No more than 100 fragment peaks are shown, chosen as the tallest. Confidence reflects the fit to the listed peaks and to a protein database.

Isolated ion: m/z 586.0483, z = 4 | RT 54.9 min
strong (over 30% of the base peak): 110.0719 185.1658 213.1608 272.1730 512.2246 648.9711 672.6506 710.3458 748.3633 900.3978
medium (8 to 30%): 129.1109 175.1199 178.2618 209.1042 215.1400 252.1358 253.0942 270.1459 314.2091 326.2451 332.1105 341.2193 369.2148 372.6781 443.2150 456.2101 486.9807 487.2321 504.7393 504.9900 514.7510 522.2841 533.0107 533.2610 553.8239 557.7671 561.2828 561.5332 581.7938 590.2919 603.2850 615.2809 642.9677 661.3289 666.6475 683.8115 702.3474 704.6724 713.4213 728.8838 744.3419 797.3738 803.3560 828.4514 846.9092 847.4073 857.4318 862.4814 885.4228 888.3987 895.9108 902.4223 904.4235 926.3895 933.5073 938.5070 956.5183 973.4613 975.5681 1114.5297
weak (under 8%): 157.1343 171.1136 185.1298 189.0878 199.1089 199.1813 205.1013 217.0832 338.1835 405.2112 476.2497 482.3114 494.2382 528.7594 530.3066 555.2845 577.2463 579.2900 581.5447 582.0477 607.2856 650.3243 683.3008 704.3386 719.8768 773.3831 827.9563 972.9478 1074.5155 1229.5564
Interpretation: VLIAHDVNIHDGTAHSANATER - confident, 99%
Modifications: none | Calculated monoisotopic mass: 2340.1571 Da | Matched intensity: 52% | Bond coverage: 18 of 21 | Precursor neutral mass: 2340.164 Da
Interpreted peaks:
175.1199: y1
405.2112: y3
476.2497: y4
590.2919: y5
661.3289: y6
748.3633: y7
885.4228: y8
443.2150: y8++
1114.5297: y11
557.7671: y11++
1229.5564: y12
615.2809: y12++
683.8115: y13++
456.2101: y13+++
797.3738: y15++
846.9092: y16++
904.4235: y17++
603.2850: y17+++
972.9478: y18++
648.9711: y18+++
672.6506: y19+++
504.7393: y19++++
710.3458: y20+++
533.0107: y20++++
561.2828: y21++++
213.1608: b2
326.2451: b3
862.4814: b8
975.5681: b9
728.8838: b14++
895.9108: y17-NH3++
719.8768: b14-H2O++
185.1658: a2
581.5447: precursor-H2O++++
581.7938: precursor-NH3++++
157.1343: internal IA-CO
185.1298: internal IA
209.1042: internal AH
253.0942: internal HD
110.0719: imm. H
504.9900: y19++++ isotope
533.2610: y20++++ isotope
561.5332: y21++++ isotope
582.0477: precursor-NH3++++ isotope
847.4073: y16++ isotope

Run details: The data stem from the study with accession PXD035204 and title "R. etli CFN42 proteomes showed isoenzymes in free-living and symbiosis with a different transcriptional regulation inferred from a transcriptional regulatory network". Organism of origin: Rhizobium etli CFN 42. Experimental condition: strain: CFN42; material: bacteroids from root nodules; setting: symbiosis with Phaseolus vulgaris; time: 18 days post-inoculation. Proteins were digested with trypsin. Spectra were acquired by HCD fragmentation; the instrument was LTQ.